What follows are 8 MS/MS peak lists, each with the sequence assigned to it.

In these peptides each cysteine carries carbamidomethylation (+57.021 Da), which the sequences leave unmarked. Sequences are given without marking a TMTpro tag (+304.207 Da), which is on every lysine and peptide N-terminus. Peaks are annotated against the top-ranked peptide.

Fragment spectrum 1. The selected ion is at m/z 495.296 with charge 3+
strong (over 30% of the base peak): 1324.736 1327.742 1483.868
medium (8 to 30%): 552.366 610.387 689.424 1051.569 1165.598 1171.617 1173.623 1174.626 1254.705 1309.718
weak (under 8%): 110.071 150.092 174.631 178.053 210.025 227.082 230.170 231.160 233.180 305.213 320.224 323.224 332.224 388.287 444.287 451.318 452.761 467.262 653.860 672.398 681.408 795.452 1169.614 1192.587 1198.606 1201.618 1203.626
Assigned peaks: 451.318 is y1 | 552.366 is y2 | 681.408 is y3 | 795.452 is y4 | 231.160 is b1++ | 689.424 is b3 | 672.398 is b3-NH3 | 1483.868 is prec | 305.213 is whole tag
Putative peptide: RLDNETK
Match confidence: 0.90
Lower-ranked matches: -

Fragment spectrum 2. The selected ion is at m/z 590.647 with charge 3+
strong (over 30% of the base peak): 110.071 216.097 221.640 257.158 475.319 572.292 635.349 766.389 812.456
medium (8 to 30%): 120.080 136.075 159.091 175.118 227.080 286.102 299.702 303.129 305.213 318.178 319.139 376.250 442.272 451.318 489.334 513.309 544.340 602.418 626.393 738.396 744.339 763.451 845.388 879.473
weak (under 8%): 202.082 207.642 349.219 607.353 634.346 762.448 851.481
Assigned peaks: 175.118 is y1 | 572.292 is y5 | 744.339 is y7 | 845.388 is y8 | 442.272 is b1 | 221.640 is b1++ | 513.309 is b2 | 257.158 is b2++ | 626.393 is b3 | 349.219 is b4++ | 812.456 is b5 | 110.071 is immonium H | 159.091 is immonium W | 305.213 is whole tag
Putative peptide: HALADLTGDPWGGR
Match confidence: 0.99
Lower-ranked matches: -

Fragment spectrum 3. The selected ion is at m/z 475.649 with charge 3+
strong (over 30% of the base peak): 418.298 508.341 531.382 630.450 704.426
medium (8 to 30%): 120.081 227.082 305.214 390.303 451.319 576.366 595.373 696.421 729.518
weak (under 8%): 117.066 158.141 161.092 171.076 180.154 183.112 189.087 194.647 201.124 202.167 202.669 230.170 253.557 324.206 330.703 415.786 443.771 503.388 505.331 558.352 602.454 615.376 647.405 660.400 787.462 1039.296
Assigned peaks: 451.319 is y1 | 508.341 is y2 | 595.373 is y3 | 696.421 is y4 | 418.298 is b1 | 531.382 is b2 | 630.450 is b3 | 729.518 is b4 | 390.303 is a1 | 503.388 is a2 | 602.454 is a3 | 161.092 is internal TS-CO | 171.076 is internal TS-H2O | 183.112 is internal VT-H2O | 189.087 is internal TS | 201.124 is internal VT | 305.214 is whole tag
Putative peptide: IIVVTSGK
Match confidence: 0.99
Lower-ranked matches: -

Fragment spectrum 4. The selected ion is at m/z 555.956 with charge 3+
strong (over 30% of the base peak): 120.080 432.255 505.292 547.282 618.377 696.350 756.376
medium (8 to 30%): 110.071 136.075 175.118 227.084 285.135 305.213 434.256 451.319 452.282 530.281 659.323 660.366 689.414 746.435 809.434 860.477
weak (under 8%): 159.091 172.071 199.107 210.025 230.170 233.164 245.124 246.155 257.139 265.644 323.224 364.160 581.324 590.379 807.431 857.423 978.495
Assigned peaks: 175.118 is y1 | 246.155 is y2 | 530.281 is y4 | 265.644 is y4++ | 659.323 is y5 | 756.376 is y6 | 857.423 is y7 | 452.282 is b1 | 581.324 is b2 | 696.350 is b3 | 809.434 is b4 | 199.107 is internal TP | 257.139 is internal HF-CO | 285.135 is internal HF | 364.160 is internal PEH | 110.071 is immonium H | 120.080 is immonium F | 305.213 is whole tag
Putative peptide: FEDLTPEHFAR
Match confidence: 0.99
Lower-ranked matches: -

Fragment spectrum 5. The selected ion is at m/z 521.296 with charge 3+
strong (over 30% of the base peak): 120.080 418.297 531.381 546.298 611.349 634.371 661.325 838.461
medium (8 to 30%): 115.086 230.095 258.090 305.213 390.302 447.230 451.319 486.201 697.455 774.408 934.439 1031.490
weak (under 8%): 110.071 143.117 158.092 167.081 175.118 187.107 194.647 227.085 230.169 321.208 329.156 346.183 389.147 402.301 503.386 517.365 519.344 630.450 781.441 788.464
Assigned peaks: 175.118 is y1 | 346.183 is y3 | 447.230 is y4 | 546.298 is y5 | 661.325 is y6 | 774.408 is y7 | 934.439 is y8 | 1031.490 is y9 | 418.297 is b1 | 531.381 is b2 | 788.464 is b4 | 158.092 is y1-NH3 | 329.156 is y3-NH3 | 390.302 is a1 | 503.386 is a2 | 781.441 is prec++ | 230.095 is internal PC-CO | 258.090 is internal PC | 389.147 is internal CLD | 486.201 is internal PCLD | 305.213 is whole tag
Putative peptide: IIPCLDVTNGR
Match confidence: 0.99
Lower-ranked matches: -

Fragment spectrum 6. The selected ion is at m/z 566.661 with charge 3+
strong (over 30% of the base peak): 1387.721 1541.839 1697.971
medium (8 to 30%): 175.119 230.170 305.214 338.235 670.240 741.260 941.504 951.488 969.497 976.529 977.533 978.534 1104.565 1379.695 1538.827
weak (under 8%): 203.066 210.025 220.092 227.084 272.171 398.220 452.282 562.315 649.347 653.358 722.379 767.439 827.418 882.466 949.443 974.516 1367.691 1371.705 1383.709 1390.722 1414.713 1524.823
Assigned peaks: 175.119 is y1 | 562.315 is b3 | 649.347 is b4 | 1697.971 is prec | 305.214 is whole tag
Putative peptide: EGASLEEAKR
Match confidence: 0.90
Lower-ranked matches: -

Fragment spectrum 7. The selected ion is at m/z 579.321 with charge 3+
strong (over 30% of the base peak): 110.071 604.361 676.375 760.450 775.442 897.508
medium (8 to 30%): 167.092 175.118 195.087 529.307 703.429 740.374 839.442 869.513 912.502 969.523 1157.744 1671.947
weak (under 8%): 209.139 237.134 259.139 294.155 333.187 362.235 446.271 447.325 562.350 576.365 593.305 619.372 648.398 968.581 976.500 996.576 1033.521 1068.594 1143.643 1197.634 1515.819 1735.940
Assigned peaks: 175.118 is y1 | 333.187 is y3 | 446.271 is y4 | 593.305 is y5 | 740.374 is y6 | 839.442 is y7 | 976.500 is y8 | 1033.521 is y9 | 362.235 is b1 | 604.361 is b3 | 703.429 is b4 | 760.450 is b5 | 897.508 is b6 | 996.576 is b7 | 1143.643 is b8 | 259.139 is y2-NH3 | 529.307 is y5-CH4SO | 676.375 is y6-CH4SO | 775.442 is y7-CH4SO | 912.502 is y8-CH4SO | 969.523 is y9-CH4SO | 1068.594 is y10-CH4SO | 1197.634 is y11-CH4SO | 447.325 is a2 | 576.365 is a3 | 869.513 is a6 | 968.581 is a7 | 1735.940 is prec | 167.092 is internal GH-CO | 195.087 is internal GH | 209.139 is internal HV-CO | 237.134 is internal HV | 294.155 is internal VGH | 110.071 is immonium H
Putative peptide: GIEVGHVFM[+15.9949]LGTR
Match confidence: 0.99
Lower-ranked matches: -

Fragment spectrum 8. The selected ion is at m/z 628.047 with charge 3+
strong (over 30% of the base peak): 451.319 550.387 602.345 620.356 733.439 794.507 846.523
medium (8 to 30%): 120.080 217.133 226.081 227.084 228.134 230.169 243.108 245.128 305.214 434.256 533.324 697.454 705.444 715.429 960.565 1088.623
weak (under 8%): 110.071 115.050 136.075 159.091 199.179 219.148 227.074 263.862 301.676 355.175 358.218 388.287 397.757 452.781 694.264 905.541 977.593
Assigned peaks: 451.319 is y1 | 550.387 is y2 | 697.454 is y3 | 794.507 is y4 | 397.757 is y4++ | 434.256 is b1 | 533.324 is b2 | 620.356 is b3 | 733.439 is b4 | 846.523 is b5 | 960.565 is b6 | 1088.623 is b7 | 905.541 is y5-NH3 | 602.345 is b3-H2O | 715.429 is b4-H2O | 705.444 is a4 | 217.133 is internal PF-CO | 228.134 is internal LN | 243.108 is internal NQ | 245.128 is internal PF | 120.080 is immonium F | 305.214 is whole tag
Putative peptide: EVSLLNQPFVK
Match confidence: 0.99
Lower-ranked matches: -

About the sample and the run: Digested with trypsin. MS instrument: Orbitrap Exploris 480. Fragments with a clear isotope pattern were recalculated as singly charged ions.